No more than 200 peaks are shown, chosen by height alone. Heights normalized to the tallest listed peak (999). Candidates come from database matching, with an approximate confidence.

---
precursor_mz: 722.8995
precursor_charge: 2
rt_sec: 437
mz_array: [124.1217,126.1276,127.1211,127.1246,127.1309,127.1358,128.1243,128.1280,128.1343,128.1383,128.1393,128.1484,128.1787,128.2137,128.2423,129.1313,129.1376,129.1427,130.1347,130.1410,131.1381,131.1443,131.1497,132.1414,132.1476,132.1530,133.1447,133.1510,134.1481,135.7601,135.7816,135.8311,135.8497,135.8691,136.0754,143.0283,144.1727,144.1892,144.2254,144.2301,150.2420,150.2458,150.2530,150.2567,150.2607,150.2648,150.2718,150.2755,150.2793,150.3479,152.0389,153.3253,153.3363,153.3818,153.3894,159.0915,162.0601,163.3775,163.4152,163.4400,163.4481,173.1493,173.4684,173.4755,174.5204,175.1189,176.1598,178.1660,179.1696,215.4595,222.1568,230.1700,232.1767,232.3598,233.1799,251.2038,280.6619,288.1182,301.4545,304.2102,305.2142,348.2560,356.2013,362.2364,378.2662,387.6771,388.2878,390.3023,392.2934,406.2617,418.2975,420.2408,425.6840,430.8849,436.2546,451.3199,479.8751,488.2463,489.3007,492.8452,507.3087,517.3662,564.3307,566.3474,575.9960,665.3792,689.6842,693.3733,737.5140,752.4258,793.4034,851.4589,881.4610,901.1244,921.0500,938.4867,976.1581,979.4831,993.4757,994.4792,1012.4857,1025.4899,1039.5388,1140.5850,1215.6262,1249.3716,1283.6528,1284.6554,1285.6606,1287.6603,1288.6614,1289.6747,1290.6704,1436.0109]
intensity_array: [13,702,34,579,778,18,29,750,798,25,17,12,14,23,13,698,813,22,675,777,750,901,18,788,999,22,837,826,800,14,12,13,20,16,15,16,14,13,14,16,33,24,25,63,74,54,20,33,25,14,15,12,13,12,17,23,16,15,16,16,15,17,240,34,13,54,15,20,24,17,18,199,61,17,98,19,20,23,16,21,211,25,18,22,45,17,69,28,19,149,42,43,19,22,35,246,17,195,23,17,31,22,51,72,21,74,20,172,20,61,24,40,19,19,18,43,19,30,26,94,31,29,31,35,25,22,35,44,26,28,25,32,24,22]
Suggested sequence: [+304.2054]-TTGEWDK[+304.2054]
Chance of being right: 0.90
PTMs: an iTRAQ 8-plex tag on the N-terminus and an iTRAQ 8-plex tag on K7 | Formula: C50[13C]14H101N15[15N]2O20 | Precursor error: +1.7 ppm | Protein match: Pyruvate decarboxylase isozyme 1 (PDC1, P06169) | Order not shown by the fragments: none
Identified fragments:
m/z 451.3199: y(1) +K[+304.2054]
m/z 566.3474: y(2) +D
m/z 752.4258: y(3) +W
m/z 881.4610: y(4) +E
m/z 938.4867: y(5) +G
m/z 1039.5388: y(6) +T
m/z 406.2617: b(1) +[+304.2054]-T
m/z 507.3087: b(2) +T
m/z 564.3307: b(3) +G
m/z 693.3733: b(4) +E
m/z 994.4792: b(6) +WD
m/z 489.3007: b(2)-H2O
m/z 378.2662: a(1)
m/z 665.3792: a(4)
m/z 159.0915: immonium W
m/z 305.2142: intact tag

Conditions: The biological material was derived from Saccharomyces cerevisiae. Protease for the digest: trypsin. Spectra were acquired by HCD fragmentation.